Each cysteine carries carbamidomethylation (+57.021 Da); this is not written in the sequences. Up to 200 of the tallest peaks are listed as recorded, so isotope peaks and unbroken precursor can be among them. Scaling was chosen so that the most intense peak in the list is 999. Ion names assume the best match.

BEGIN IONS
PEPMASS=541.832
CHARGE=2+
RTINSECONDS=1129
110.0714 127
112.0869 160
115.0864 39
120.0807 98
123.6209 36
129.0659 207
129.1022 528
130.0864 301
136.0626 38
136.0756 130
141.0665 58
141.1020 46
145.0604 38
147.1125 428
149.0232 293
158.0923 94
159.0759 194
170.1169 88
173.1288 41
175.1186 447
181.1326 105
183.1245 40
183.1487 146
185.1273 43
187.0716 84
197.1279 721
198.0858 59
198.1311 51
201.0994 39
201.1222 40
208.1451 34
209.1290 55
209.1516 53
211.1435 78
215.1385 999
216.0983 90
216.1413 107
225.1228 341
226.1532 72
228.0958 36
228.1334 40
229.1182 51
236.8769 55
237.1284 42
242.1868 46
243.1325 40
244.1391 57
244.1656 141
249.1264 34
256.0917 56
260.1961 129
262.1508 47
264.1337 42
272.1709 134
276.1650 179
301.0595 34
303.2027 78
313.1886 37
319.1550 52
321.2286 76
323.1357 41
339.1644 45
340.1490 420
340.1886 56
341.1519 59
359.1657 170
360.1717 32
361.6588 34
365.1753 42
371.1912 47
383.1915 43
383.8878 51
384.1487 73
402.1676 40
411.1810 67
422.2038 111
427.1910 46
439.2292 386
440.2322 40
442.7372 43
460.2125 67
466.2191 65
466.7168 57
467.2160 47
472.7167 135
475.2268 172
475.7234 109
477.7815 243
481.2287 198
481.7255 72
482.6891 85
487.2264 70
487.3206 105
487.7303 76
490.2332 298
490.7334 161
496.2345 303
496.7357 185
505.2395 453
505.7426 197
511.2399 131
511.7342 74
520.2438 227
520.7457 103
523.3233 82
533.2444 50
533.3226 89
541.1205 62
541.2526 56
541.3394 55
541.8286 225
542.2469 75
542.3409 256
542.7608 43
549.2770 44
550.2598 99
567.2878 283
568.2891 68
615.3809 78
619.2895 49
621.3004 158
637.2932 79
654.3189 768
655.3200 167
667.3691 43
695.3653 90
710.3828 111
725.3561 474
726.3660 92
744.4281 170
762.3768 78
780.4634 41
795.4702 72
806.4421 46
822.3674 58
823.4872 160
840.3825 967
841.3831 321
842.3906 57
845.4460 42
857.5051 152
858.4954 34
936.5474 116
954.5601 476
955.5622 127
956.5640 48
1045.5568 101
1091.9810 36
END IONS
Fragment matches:
mz,ion
147.11,y1 +K
260.20,y2 +L
487.32,y5 +GGL
244.17,y5^2
615.38,y6 +Q
744.43,y7 +E
857.51,y8 +L
954.56,y9 +P
477.78,y9^2
226.15,b2 +KP
710.38,b7
936.55,b9 +LL
129.10,y1-18
130.09,y1-17
242.19,y2-18
208.15,b2-18
209.13,b2-17
321.23,b3-18
806.44,b8-17
533.32,parent-17^2
541.83,parent^2
955.56,y9 13C
956.56,y9 13C2
Best hit: KPLEQGGLLK
Est. probability: 99%
Mods: none
Calculated mass: 1081.6495 Da
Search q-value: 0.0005

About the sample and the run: Protease for the digest: trypsin. Precursors were fragmented using HCD; instrument: Q Exactive.